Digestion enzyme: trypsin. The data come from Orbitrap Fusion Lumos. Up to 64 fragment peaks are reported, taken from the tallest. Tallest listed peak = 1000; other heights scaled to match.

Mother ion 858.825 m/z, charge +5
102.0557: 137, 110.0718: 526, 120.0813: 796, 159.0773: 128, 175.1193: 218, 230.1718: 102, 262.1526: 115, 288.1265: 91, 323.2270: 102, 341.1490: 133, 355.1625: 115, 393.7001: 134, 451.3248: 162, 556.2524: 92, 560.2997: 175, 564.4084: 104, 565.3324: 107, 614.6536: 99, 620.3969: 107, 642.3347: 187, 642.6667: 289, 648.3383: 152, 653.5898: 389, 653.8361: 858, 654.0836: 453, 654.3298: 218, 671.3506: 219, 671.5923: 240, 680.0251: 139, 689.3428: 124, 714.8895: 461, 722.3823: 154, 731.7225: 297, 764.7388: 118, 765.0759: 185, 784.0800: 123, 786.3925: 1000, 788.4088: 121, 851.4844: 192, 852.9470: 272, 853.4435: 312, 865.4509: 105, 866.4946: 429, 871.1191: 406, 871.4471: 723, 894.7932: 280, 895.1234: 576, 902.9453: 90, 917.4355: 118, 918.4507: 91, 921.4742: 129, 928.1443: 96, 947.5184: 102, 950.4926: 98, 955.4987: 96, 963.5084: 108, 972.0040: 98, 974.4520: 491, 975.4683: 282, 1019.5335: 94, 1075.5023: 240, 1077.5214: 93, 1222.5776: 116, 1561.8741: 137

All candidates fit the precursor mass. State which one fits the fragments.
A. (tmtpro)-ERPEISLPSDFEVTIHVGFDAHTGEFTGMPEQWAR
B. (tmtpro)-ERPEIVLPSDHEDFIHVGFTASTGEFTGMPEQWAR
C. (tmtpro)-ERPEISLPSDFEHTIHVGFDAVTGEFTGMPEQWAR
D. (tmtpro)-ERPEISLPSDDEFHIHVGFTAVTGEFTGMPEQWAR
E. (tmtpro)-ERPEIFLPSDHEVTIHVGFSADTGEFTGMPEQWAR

(C)

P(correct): 99%
Fragment matches: y_6 786.3925; imm(F) 120.0813; b_20^3+i 871.4471; b_21^3+i 895.1234; imm(H) 110.0718; y_8 974.4520; b_10^2 714.8895; b_20^3 871.1191; b_12^2+i 853.4435; b_16^3 731.7225; b_21^3 894.7932; b_12^2 852.9470; y_9 1075.5023; y_1 175.1193; b_17^3+i 765.0759; y_4 560.2997; b_14^3 648.3383; imm(E) 102.0557; y_6^2 393.7001; b_13^2 921.4742; internal TG 159.0773; y_5 689.3428; y_7 917.4355; b_17^3 764.7388; y_10 1222.5776; internal PEQ 355.1625; b_7^2 565.3324; b_13^3 614.6536; b_14^2 972.0040; b_15-H2O^2 1019.5335